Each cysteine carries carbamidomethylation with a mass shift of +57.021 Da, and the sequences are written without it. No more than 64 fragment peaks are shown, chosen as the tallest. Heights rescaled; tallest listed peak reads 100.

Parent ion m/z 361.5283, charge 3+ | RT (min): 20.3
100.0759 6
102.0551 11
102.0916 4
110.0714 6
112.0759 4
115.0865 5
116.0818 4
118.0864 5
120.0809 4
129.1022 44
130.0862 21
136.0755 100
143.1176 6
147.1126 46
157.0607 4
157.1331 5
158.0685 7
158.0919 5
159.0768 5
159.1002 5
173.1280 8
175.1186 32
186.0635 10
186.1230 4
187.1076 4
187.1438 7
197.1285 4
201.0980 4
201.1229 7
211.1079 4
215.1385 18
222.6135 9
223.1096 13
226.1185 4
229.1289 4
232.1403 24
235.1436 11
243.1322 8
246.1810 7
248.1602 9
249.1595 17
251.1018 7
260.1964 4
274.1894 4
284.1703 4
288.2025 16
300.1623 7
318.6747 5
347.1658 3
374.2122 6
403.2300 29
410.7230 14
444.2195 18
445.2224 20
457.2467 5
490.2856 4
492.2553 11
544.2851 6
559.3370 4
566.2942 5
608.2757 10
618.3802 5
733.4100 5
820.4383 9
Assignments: 136.08 immonium Y, 147.11 y1, 129.10 y1-H2O, 130.09 y1-NH3, 410.72 y7(2+), 235.14 a2, 102.06 immonium E, 492.26 y8(2+), 820.44 y7, 248.16 y2, 733.41 y6, 618.38 y5, 490.29 y4
Shortlist:
- VYSDKELTK, 99%
Molecular formula: C48H79N11O17 | Theoretical neutral mass: 1081.5655 Da | Matched intensity: 41% | Cleavages seen: 7 of 8 | Measured neutral mass: 1081.563 Da | Order taken from the database: E6-L7

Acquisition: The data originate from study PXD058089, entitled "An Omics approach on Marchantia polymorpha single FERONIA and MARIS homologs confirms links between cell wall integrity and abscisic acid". Sampled organism(s): Marchantia polymorpha. The sample: run type: fraction series; material: thallus with rhizoids; pooled conditions: Tak-1, Tak-2, Mpfer-1, Mpmri-1; extract: strong cation exchange fractionation; fraction: SCX fraction 7. Enzymatic digestion was performed using trypsin. The peptide ions were fragmented by HCD; the mass spectrometer was Q Exactive Plus.